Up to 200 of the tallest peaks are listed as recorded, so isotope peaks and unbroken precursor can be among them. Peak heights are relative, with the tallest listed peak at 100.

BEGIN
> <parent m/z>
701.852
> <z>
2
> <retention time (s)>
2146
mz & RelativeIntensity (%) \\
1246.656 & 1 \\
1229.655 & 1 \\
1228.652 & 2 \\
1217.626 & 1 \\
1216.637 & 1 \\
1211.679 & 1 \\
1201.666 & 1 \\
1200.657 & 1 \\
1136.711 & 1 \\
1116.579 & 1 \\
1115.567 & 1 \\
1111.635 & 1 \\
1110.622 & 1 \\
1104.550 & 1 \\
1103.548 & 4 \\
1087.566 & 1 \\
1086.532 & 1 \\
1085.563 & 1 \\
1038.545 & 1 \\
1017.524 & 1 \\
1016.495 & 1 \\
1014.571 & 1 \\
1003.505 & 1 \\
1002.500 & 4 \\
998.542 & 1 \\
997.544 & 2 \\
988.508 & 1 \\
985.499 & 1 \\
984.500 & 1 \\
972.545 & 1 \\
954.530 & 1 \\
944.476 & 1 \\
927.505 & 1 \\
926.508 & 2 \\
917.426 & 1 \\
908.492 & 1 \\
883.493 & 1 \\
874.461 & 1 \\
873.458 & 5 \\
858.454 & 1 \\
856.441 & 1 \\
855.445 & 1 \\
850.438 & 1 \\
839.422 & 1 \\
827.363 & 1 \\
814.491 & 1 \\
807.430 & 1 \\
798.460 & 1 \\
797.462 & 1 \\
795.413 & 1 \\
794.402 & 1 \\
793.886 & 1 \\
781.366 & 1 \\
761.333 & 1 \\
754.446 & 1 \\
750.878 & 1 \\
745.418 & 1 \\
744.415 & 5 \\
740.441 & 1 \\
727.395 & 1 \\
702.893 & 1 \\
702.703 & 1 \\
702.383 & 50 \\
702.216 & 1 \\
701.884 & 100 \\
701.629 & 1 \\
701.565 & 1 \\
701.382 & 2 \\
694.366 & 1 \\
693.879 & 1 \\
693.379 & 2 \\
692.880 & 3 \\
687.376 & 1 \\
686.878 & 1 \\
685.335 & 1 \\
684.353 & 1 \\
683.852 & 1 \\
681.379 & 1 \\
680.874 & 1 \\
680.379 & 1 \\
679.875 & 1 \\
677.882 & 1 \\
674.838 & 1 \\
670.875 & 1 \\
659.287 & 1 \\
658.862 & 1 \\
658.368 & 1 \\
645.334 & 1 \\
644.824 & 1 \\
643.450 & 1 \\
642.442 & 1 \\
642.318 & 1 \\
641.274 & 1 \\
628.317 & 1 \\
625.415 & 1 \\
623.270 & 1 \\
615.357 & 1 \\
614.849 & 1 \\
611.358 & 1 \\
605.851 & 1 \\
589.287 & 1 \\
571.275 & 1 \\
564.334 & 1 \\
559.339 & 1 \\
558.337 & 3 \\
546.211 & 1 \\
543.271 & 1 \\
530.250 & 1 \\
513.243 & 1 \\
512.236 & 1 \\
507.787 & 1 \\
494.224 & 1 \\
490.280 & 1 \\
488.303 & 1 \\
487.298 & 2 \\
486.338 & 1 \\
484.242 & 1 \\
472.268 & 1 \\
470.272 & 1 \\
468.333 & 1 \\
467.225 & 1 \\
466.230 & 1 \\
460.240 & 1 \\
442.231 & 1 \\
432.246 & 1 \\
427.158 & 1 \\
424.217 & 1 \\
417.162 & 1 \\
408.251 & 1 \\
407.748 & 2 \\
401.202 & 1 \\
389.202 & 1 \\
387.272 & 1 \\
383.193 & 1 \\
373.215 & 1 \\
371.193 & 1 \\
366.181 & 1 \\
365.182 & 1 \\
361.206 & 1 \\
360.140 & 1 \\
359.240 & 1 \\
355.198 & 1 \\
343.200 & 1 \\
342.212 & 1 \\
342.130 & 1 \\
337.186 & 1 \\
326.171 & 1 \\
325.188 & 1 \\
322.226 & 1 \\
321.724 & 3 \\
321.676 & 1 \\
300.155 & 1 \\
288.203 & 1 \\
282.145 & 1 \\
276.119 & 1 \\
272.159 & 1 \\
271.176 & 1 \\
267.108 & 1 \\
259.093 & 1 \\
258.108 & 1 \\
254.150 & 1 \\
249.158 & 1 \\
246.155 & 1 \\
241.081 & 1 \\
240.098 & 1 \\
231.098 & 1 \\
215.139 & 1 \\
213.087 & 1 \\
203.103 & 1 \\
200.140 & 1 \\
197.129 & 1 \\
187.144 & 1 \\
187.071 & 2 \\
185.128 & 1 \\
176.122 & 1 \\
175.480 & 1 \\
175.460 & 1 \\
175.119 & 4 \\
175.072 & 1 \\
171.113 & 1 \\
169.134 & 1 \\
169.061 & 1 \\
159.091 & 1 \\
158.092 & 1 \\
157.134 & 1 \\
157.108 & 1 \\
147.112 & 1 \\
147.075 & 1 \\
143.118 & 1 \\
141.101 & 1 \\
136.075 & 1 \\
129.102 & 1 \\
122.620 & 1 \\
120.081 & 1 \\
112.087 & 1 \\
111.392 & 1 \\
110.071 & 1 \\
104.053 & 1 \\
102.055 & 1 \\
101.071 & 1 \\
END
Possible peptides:
#1 EGLTEEWAQLAR, firm
Modified residues: none; Calculated monoisotopic mass: 1401.6888 Da; Bond coverage: 10 of 11; Order not shown by the fragments: E1-G2
Matched peaks: 175.119 y1, 246.155 y2, 359.240 y3, 487.298 y4, 558.337 y5, 744.415 y6, 873.458 y7, 1002.500 y8, 1103.548 y9, 1216.637 y10, 187.071 b2, 300.155 b3, 401.202 b4, 530.250 b5, 659.287 b6, 157.108 y1-H2O, 158.092 y1-NH3, 342.212 y3-NH3, 470.272 y4-NH3, 727.395 y6-NH3, 855.445 y7-H2O, 543.271 y9-H2O++, 169.061 b2-H2O, 282.145 b3-H2O, 383.193 b4-H2O, 512.236 b5-H2O, 641.274 b6-H2O, 827.363 b7-H2O, 102.055 a1, 272.159 a3, 143.118 GL-CO internal, 157.134 LA-CO internal, 171.113 GL internal, 185.128 LA internal, 187.144 LT-CO internal, 197.129 LT-H2O internal, 203.103 TE-CO internal, 213.087 TE-H2O internal, 215.139 LT internal, 231.098 TE internal, 241.081 EE-H2O internal, 259.093 EE internal, 342.130 TEE-H2O internal, 360.140 TEE internal, 101.071 Imm-Q, 112.087 Imm-R-NH3, 159.091 Imm-W, 176.122 y1 M+1, 488.303 y4 M+1, 513.243 b5-H2O M+1, 559.339 y5 M+1, 745.418 y6 M+1, 856.441 y7-H2O M+1, 874.461 y7 M+1, 1003.505 y8 M+1, 1104.550 y9 M+1

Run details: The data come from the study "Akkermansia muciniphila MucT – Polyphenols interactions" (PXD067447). Sample: Akkermansia muciniphila ATCC BAA-835. Recorded for this sample: strain: MucT (ATCC BAA-835); material: cells; medium: basal medium; treatment: vehicle control; time: 21 h. Proteins were proteolysed with trypsin. Run on Orbitrap Exploris 480, fragmented with HCD.